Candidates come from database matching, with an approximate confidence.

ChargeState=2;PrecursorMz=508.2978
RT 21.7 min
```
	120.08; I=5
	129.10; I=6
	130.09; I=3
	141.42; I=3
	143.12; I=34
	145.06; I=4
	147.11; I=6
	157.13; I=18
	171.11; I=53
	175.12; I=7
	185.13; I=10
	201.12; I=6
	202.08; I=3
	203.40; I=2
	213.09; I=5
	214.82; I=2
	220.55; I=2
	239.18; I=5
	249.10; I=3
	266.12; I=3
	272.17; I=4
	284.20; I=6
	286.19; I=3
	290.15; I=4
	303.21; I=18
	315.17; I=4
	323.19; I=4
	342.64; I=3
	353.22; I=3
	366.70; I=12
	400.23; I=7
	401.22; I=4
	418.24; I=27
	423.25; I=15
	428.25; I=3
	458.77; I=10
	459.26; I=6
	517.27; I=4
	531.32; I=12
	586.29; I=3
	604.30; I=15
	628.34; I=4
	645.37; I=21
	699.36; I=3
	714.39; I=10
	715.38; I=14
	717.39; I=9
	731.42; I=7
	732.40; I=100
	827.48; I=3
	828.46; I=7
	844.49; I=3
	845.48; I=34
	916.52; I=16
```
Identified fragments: 147.11 = y1 +K | 303.21 = y2 +R | 418.24 = y3 +N[+0.9840] | 531.32 = y4 +L | 645.37 = y5 +N | 323.19 = y5++ | 732.40 = y6 +S | 366.70 = y6++ | 845.48 = y7 +I | 423.25 = y7++ | 916.52 = y8 +A | 458.77 = y8++ | 171.11 = b2 +VA | 284.20 = b3 +I | 129.10 = y1-H2O | 130.09 = y1-NH3 | 286.19 = y2-NH3 | 400.23 = y3-H2O | 628.34 = y5-NH3 | 714.39 = y6-H2O | 715.38 = y6-NH3 | 827.48 = y7-H2O | 828.46 = y7-NH3 | 353.22 = b4-H2O | 143.12 = a2 | 157.13 = int(AI-CO) | 185.13 = int(AI) | 201.12 = int(IS) | 202.08 = int(SN) | 315.17 = int(ISN) | 428.25 = int(ISNL)
Peptide candidates:
* VAISNLN[+0.9840]RK (confidence 0.99)
Mods: deamidation on N7
Formula: C43H78N14O14
Calculated mass: 1014.5822 Da
Error: -1.1 ppm
Explained intensity: 82%
Bonds covered: 8 of 8
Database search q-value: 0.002
Organism: Legionella pneumophila

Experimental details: Species listed for the study: Legionella pneumophila subsp. pneumophila and Legionella pneumophila subsp. pneumophila str. Philadelphia 1. Conditions of this sample: strain: Philadelphia 1 (ATCC 33152); extract: StrepXT affinity purification, SDS-PAGE gel band. The digest was prepared with trypsin. The experiment used Orbitrap Exploris 240 as its mass spectrometer.